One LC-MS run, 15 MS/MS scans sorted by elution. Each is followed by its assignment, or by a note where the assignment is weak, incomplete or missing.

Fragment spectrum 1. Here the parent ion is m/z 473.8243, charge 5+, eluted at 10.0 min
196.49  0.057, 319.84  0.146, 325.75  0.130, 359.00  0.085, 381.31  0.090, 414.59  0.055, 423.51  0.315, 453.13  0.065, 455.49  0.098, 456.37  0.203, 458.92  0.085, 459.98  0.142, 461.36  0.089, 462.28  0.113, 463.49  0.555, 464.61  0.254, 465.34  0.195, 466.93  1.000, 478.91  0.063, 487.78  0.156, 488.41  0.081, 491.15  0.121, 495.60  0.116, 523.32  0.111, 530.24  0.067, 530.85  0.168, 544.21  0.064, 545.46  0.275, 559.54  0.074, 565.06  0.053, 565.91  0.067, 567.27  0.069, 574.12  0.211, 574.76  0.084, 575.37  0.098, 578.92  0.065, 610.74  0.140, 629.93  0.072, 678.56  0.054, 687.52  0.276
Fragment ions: none
Likeliest peptide: no peptide assigned

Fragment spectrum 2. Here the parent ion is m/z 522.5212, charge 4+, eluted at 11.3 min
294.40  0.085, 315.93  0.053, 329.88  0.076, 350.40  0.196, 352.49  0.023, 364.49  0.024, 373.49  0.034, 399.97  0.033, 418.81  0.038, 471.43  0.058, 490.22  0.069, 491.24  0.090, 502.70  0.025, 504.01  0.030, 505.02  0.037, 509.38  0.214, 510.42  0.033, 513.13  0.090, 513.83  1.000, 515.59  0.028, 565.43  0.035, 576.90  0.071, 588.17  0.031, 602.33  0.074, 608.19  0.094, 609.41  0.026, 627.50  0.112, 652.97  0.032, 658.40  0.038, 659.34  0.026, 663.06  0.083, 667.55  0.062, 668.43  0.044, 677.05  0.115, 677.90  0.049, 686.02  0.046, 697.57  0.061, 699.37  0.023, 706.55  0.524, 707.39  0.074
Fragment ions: 490.22 -> y4, 294.40 -> y5++, 565.43 -> y10++, 588.17 -> b6
Likeliest peptide: SQSEGVKIEQTAELPDSLR (low)

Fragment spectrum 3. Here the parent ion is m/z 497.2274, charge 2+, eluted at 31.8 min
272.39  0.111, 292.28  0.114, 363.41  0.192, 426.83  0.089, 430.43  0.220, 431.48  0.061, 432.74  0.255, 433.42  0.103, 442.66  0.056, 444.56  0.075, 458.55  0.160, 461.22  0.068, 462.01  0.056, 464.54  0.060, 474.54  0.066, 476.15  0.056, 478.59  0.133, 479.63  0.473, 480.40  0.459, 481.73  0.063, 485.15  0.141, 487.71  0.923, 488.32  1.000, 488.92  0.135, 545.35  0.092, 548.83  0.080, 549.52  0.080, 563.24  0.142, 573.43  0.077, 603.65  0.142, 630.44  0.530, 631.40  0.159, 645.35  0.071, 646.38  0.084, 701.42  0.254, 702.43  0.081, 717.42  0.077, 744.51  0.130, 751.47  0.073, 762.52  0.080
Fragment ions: none
Likeliest peptide: unassigned

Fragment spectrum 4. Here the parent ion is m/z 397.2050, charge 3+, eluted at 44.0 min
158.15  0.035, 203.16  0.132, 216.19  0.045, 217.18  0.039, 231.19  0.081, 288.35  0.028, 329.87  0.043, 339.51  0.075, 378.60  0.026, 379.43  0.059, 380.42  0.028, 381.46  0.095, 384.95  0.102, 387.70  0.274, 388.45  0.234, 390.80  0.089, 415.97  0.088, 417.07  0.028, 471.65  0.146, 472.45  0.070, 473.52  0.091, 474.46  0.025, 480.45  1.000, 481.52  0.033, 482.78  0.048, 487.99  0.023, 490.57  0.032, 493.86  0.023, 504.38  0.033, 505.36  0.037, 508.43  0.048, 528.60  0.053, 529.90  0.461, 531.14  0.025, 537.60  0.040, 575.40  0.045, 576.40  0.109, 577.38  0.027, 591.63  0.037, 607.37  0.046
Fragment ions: 329.87 -> y5++, 387.70 -> y6++, 415.97 -> y7++, 480.45 -> y8++, 529.90 -> y9++, 231.19 -> b2, 508.43 -> b9++, 203.16 -> a2
Likeliest peptide: MVEGDLDRVR (fairly high)
Modified residues: none | Molecular formula: C48H84N16O17S | Calculated mass: 1188.5921 Da | Mass error: +0.9 ppm | Order not fixed by the main ion series: L6-V9

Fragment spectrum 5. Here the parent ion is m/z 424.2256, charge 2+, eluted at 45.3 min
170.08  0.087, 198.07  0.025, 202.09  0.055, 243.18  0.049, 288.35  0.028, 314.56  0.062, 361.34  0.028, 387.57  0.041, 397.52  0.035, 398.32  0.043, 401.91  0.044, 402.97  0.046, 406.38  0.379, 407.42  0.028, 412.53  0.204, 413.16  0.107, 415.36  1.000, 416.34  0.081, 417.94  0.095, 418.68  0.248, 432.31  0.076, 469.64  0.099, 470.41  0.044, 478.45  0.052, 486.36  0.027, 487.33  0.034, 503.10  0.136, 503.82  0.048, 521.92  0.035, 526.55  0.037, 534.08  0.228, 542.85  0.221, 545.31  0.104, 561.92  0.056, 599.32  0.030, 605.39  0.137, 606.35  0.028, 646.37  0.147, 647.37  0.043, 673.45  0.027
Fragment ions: 361.34 -> y2, 432.31 -> y3, 545.31 -> y4, 646.37 -> y5, 202.09 -> b2, 487.33 -> b5, 673.45 -> b6, 415.36 -> prec-H2O++, 647.37 -> y5 isotope
Likeliest peptide: NSTLAWR (fairly high)
Modified residues: none | Molecular formula: C37H58N12O11 | Calculated mass: 846.4348 Da | Mass error: +2.2 ppm | Order not fixed by the main ion series: N1-S2

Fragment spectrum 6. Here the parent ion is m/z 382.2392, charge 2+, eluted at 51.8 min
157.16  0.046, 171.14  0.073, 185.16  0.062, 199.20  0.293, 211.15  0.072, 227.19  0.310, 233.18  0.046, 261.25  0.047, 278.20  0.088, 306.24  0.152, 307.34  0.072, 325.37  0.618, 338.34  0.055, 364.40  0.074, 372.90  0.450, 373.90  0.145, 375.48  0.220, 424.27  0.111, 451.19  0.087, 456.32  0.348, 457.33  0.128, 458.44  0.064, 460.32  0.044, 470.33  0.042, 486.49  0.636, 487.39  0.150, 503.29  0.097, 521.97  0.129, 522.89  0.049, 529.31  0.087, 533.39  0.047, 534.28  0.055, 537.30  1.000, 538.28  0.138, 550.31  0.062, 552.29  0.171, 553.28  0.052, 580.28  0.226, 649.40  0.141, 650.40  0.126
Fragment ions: 261.25 -> y3, 424.27 -> y4, 537.30 -> y5, 650.40 -> y6, 227.19 -> b2, 503.29 -> b4, 199.20 -> a2, 372.90 -> prec-H2O++, 538.28 -> y5 isotope
Likeliest peptide: ILLYGGK (low); alternatively ILIYGGK (very low)

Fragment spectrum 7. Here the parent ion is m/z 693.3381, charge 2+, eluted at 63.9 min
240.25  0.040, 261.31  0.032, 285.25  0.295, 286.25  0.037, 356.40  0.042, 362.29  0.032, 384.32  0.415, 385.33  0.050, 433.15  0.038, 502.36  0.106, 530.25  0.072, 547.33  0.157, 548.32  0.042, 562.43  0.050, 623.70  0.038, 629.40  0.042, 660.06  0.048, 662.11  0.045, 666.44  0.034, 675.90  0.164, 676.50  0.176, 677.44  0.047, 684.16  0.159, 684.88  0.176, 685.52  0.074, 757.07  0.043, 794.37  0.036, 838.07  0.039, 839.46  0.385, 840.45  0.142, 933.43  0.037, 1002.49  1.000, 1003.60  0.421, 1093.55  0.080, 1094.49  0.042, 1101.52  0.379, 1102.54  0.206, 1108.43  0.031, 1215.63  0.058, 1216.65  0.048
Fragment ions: none
Likeliest peptide: none found

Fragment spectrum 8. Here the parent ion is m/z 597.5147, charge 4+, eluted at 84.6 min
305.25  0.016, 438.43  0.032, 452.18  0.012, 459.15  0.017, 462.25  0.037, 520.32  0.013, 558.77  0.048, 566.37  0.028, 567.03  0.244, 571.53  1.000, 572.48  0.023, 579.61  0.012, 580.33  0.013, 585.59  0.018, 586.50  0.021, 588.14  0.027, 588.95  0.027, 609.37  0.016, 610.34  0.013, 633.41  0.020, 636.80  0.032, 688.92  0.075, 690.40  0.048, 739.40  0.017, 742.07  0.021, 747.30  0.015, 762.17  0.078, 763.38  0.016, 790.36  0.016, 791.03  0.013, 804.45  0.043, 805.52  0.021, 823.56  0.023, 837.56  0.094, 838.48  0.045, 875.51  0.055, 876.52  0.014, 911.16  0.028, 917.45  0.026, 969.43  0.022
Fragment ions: 567.03 -> y5, 571.53 -> b9++, 911.16 -> b14++, 837.56 -> b13-H2O++
Likeliest peptide: AYHEFESNYC(+57.02)RAYEIGSYK (low)

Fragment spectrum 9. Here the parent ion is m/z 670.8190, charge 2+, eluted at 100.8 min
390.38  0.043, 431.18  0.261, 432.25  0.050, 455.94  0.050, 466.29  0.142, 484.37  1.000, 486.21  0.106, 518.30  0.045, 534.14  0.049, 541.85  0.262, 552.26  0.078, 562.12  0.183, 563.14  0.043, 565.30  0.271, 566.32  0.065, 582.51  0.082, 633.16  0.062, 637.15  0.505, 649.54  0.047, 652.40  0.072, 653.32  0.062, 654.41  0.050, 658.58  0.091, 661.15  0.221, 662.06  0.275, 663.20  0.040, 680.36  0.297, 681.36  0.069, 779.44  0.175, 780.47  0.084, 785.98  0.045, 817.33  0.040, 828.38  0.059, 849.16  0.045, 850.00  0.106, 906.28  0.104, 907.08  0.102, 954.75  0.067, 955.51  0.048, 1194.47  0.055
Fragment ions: none
Likeliest peptide: unassigned

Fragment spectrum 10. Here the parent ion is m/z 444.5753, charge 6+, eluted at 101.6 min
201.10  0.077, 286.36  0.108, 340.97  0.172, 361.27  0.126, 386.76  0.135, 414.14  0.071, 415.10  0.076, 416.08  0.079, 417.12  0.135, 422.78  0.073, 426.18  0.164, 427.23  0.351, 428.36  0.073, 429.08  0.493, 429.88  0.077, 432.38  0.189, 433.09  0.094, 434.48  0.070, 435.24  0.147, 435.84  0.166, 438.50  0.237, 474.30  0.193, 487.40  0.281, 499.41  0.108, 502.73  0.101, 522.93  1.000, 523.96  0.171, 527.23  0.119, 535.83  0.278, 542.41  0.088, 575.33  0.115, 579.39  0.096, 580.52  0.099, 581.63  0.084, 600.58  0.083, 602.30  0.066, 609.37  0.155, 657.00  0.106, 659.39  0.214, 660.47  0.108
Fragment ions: none
Likeliest peptide: none found

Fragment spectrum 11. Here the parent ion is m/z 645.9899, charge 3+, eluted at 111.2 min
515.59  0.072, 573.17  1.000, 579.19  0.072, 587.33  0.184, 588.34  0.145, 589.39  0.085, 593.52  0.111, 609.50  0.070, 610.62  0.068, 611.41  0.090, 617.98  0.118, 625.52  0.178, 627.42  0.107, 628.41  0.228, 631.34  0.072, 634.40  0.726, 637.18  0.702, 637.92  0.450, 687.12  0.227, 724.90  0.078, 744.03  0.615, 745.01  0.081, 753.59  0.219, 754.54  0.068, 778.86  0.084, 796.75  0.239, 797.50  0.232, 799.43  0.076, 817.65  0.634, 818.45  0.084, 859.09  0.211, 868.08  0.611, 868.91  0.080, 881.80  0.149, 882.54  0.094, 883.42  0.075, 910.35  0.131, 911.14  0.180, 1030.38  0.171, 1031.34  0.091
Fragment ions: 625.52 -> y5, 637.18 -> y11++, 687.12 -> y12++, 744.03 -> y13++, 817.65 -> y14++, 868.08 -> y15++, 799.43 -> b8-H2O
Likeliest peptide: SNTFNVPGVEEHAFFLK (medium)

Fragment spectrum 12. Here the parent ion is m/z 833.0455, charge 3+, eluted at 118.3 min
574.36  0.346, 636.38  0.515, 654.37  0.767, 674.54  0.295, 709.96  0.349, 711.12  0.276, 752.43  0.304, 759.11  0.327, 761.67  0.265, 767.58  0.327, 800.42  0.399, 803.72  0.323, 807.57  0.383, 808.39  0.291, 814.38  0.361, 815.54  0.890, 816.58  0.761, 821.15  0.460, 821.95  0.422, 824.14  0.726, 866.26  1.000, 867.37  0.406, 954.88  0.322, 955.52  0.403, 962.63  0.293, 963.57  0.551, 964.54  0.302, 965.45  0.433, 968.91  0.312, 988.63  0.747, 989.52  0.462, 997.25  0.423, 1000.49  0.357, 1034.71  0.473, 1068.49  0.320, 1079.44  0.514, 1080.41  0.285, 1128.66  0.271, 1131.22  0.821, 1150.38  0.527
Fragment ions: 752.43 -> y6, 866.26 -> y7, 965.45 -> y8, 1079.44 -> y9, 1150.38 -> y10, 1131.22 -> y19++, 674.54 -> b11++, 709.96 -> b12++, 867.37 -> y7 isotope, 1080.41 -> y9 isotope
Likeliest peptide: HVFDDKEESFLANVNDFEEGR (fairly high)
Modified residues: none | Molecular formula: C109H157N29O39 | Calculated mass: 2496.1193 Da | Mass error: -1.9 ppm | Order not fixed by the main ion series: H1-V2, F3-L11, D16-R21

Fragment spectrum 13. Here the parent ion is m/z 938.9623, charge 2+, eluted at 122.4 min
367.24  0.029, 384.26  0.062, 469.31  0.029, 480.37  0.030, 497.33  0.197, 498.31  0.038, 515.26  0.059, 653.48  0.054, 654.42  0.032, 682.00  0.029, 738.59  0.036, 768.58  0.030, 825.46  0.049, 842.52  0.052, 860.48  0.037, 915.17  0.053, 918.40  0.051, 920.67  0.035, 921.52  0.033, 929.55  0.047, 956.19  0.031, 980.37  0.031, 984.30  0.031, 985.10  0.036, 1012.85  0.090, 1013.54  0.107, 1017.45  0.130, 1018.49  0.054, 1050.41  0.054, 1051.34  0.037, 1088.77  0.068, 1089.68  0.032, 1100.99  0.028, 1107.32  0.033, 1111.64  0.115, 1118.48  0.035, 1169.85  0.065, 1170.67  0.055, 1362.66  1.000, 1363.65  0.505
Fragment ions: none
Likeliest peptide: no peptide assigned

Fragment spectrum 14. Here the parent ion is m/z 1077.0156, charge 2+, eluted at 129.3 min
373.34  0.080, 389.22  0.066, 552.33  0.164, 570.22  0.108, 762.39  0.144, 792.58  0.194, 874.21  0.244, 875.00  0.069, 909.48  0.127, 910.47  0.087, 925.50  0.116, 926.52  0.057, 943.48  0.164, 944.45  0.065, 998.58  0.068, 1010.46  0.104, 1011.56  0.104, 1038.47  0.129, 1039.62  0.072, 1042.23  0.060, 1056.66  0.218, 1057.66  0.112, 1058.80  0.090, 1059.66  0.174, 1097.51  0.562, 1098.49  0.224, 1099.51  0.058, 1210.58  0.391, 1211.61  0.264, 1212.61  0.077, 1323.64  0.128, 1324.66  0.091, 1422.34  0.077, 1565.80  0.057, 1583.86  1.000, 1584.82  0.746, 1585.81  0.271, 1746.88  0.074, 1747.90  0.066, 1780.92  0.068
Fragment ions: none
Likeliest peptide: no reliable match

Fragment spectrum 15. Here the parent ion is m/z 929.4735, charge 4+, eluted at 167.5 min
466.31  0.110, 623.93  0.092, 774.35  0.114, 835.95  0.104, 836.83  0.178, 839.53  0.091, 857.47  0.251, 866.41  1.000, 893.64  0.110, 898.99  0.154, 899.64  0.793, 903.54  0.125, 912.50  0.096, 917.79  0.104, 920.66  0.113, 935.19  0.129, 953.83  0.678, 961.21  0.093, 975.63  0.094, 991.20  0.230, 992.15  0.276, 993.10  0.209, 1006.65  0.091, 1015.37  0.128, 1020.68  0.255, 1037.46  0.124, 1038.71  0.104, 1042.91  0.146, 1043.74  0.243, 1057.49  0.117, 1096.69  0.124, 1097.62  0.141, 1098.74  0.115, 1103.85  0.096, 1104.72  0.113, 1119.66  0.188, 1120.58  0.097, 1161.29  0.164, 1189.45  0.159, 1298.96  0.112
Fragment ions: none
Likeliest peptide: unidentified

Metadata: The biological material was derived from Magallana gigas. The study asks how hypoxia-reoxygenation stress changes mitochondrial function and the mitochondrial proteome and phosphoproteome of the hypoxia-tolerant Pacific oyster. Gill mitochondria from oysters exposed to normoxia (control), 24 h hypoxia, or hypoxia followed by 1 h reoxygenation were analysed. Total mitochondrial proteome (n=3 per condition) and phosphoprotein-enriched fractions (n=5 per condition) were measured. Experimental condition: material: gill mitochondria; extract: phosphoprotein-enriched mitochondrial proteins. Enzymatic digestion was performed using trypsin. Note that fragmentation was by CID. The fragment scans are low resolution (about ±0.5 m/z).